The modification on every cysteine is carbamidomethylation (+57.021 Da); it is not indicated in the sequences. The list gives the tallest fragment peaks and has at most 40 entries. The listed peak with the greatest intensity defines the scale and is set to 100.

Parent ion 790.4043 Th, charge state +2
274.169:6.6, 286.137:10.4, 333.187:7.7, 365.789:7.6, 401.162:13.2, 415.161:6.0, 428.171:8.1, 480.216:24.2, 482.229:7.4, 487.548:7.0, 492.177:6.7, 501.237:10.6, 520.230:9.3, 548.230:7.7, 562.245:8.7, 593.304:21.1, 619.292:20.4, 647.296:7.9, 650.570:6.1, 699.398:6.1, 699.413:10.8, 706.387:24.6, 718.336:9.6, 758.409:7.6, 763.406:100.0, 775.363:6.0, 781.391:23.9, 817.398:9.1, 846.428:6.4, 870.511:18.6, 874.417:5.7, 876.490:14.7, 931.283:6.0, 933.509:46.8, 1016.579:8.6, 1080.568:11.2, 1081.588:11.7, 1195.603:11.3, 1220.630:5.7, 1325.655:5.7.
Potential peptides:
1) VGVEDFGLGLLM(ox)ASR [very strong]
Elemental formula: C69H114N18O22S; Calculated mass: 1578.8076 Da; Precursor error: -8.6 ppm; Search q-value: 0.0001; Measured neutral mass: 1578.794 Da; Termini: one end was not made by the enzyme; Order taken from the database: V1-E4, A13-R15
Annotated peaks:
* 286.14 = internal GVE
* 333.19 = y3
* 401.16 = internal GVED
* 480.22 = y4
* 482.23 = b5-18
* 593.30 = y5
* 647.30 = b6
* 699.41 = y7-64
* 706.39 = y6
* 758.41 = precursor-64(2+)
* 763.41 = y7
* 781.39 = precursor-18(2+)
* 817.40 = b8
* 846.43 = a9
* 874.42 = b9
* 876.49 = y8
* 933.51 = y9
* 1016.58 = y10-64
* 1080.57 = y10
* 1195.60 = y11

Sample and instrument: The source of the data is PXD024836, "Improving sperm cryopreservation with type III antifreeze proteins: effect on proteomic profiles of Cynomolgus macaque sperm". Sample details: organism: Macaca fascicularis; material: sperm. Proteins were digested with trypsin. Mass spectrometer: timsTOF Pro.